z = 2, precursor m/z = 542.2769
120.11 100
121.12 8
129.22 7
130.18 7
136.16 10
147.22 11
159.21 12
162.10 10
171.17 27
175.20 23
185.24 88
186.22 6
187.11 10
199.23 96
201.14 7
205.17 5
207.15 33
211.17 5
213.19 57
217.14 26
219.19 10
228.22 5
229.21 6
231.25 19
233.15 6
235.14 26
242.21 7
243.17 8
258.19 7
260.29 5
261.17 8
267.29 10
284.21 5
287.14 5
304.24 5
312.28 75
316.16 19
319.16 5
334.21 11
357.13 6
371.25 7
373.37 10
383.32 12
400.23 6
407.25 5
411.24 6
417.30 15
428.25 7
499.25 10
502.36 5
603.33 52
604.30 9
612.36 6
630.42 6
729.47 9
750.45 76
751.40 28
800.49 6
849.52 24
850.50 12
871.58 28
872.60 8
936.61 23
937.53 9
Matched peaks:
m/z 175.20: y(1)
m/z 207.15: a(2)
m/z 217.14: b(2)-18
m/z 235.14: b(2)
m/z 287.14: y(2)-17
m/z 304.24: y(2)
m/z 316.16: b(3)-18
m/z 334.21: b(3)
m/z 400.23: y(3)-17
m/z 417.30: y(3)
m/z 603.33: y(5)
m/z 604.30: y(5) isotope
m/z 750.45: y(6)
m/z 751.40: y(6) isotope
m/z 849.52: y(7)
m/z 850.50: y(7) isotope
m/z 936.61: y(8)
m/z 937.53: y(8) isotope
Candidate sequences:
1. FSVFGEIER - near certain
Elemental formula: C50H74N12O15 | Monoisotopic mass: 1082.5397 Da | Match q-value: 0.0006 | Protein match: Hrp65 protein isoform X1 (726178, A0A7M7M5V9) | Measured neutral mass: 1082.539 Da | Stretches of unproven order: G5-E6

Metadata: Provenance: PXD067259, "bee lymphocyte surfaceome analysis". Organism of origin: Apis mellifera. Conditions of this sample: material: hemocytes; extract: cell-surface tryptic shaving peptides. Proteins were digested with trypsin. Run on Orbitrap Exploris 240, fragmented with HCD. The fragment scans are low resolution (about ±0.5 m/z).